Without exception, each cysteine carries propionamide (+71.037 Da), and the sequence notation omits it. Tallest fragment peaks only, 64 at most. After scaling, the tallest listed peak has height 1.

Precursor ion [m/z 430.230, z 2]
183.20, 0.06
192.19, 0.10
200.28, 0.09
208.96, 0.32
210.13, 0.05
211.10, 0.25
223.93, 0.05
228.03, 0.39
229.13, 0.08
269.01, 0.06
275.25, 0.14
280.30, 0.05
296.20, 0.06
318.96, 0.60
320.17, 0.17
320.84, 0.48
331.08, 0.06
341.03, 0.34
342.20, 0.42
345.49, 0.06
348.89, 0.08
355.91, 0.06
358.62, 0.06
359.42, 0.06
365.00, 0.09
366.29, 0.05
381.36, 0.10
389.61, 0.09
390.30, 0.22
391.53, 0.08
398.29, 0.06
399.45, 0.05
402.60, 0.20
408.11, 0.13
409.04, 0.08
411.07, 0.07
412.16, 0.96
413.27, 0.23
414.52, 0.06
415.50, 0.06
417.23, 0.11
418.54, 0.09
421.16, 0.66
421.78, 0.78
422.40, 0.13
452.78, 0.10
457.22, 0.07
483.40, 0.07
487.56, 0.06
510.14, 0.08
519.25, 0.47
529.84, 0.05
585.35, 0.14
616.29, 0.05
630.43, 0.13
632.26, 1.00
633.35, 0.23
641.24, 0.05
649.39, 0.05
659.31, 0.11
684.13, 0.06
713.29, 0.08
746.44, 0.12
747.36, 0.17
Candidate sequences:
  LNLEDGAK, probability 0.99
Share of listed intensity explained: 36%
Bonds covered: 6 of 7
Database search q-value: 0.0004
Species: Eubacterium maltosivorans
Order taken from the database: G6-A7
Ion assignments: y6 (632.26) | prec-H2O++ (421.16) | y5 (519.25) | b2 (228.03) | b3 (341.03) | b2-NH3 (211.10) | y6 isotope (633.35) | y4 (390.30) | y3 (275.25) | b5 (585.35) | y7 (746.44) | a2 or y2-H2O (200.28) | b7 (713.29)

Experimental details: The sample was prepared from Eubacterium maltosivorans. Sample conditions: material: cells; time: late exponential phase. The enzyme used for digestion was trypsin. Fragmentation: CID; instrument: LTQ Orbitrap. Expect fragment mass errors of up to 0.5 m/z.